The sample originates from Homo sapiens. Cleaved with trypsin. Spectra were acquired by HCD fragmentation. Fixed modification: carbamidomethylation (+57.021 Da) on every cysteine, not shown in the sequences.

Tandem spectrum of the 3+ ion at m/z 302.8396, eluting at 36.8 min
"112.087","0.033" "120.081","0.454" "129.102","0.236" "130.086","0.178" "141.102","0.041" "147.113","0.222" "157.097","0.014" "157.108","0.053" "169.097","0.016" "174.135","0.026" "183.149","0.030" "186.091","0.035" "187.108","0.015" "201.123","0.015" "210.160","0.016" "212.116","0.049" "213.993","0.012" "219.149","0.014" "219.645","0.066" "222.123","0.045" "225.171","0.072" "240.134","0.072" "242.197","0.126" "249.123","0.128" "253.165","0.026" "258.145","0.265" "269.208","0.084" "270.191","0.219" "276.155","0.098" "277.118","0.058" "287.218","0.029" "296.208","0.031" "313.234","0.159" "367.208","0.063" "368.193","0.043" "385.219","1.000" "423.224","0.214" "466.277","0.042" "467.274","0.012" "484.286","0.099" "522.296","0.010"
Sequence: RLDVFEK
Confidence: 99%
Calculated mass: 905.4971 Da | Matched intensity: 81% | Bond coverage: 5 of 6 | Protein: 26S proteasome non-ATPase regulatory subunit 1 (PSMD1, Q99460) | Location: 159-165 | Observed mass: 905.497 Da | Order taken from the database: R1-L2
Assigned peaks: 112.087 [Imm-R-NH3] | 120.081 [Imm-F] | 129.102 [y1-H2O] | 130.086 [y1-NH3] | 147.113 [y1] | 212.116 [y3^2+] | 242.197 [a2] | 249.123 [int FE-CO] | 253.165 [b2-NH3] | 258.145 [y2-H2O] | 270.191 [b2] | 276.155 [y2] | 277.118 [int FE] | 367.208 [b3-H2O] | 368.193 [b3-NH3] | 385.219 [b3] | 423.224 [y3] | 466.277 [b4-H2O] | 484.286 [b4] | 522.296 [y4]